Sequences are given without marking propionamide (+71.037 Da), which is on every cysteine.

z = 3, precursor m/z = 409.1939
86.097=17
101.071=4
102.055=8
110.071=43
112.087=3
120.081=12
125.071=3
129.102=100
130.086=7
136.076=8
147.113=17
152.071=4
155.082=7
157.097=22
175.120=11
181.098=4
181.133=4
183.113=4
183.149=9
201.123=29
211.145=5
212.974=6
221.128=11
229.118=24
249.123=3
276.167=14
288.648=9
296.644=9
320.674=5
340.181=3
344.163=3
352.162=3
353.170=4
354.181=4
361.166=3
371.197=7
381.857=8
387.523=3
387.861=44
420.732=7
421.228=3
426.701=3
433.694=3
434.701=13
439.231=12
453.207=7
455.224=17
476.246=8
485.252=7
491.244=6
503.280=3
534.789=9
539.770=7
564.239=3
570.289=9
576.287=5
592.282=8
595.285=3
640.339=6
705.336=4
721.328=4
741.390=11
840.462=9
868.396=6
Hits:
  M(ox)PLFEH(ox)YTR (prob. 70%)
Fragment matches:
86.097=17 L/I immonium
101.071=4 ?
102.055=8 E immonium
110.071=43 H immonium
112.087=3 R-NH3 immonium
120.081=12 F immonium
125.071=3 ?
129.102=100 ?
130.086=7 ?
136.076=8 Y immonium
147.113=17 ?
152.071=4 ?
155.082=7 ?
157.097=22 ?
175.120=11 y(1)
181.098=4 b(2)-CH4SO
181.133=4 ?
183.113=4 ?
183.149=9 ?
201.123=29 ?
211.145=5 ?
212.974=6 ?
221.128=11 ?
229.118=24 ?
249.123=3 ?
276.167=14 y(2)
288.648=9 ?
296.644=9 y(4)²⁺
320.674=5 ?
340.181=3 ?
344.163=3 ?
352.162=3 y(5)-H2O²⁺
353.170=4 ?
354.181=4 ?
361.166=3 y(5)²⁺
371.197=7 ?
381.857=8 ?
387.523=3 ?
387.861=44 precursor-CH4SO³⁺
420.732=7 ?
421.228=3 ?
426.701=3 ?
433.694=3 ?
434.701=13 y(6)²⁺
439.231=12 y(3)
453.207=7 ?
455.224=17 ?
476.246=8 ?
485.252=7 ?
491.244=6 y(7)²⁺
503.280=3 ?
534.789=9 ?
539.770=7 y(8)²⁺
564.239=3 ?
570.289=9 b(5)-CH4SO
576.287=5 ?
592.282=8 y(4)
595.285=3 ?
640.339=6 ?
705.336=4 ?
721.328=4 y(5)
741.390=11 ?
840.462=9 ?
868.396=6 y(6)

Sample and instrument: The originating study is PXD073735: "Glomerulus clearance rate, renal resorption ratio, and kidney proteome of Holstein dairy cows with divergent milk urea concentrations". Taxon: Bos taurus. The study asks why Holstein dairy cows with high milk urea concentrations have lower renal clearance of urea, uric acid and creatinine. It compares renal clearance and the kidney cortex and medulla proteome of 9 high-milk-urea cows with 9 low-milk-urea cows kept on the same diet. The proteins underwent trypsin digestion. Instrument | Q Exactive HF.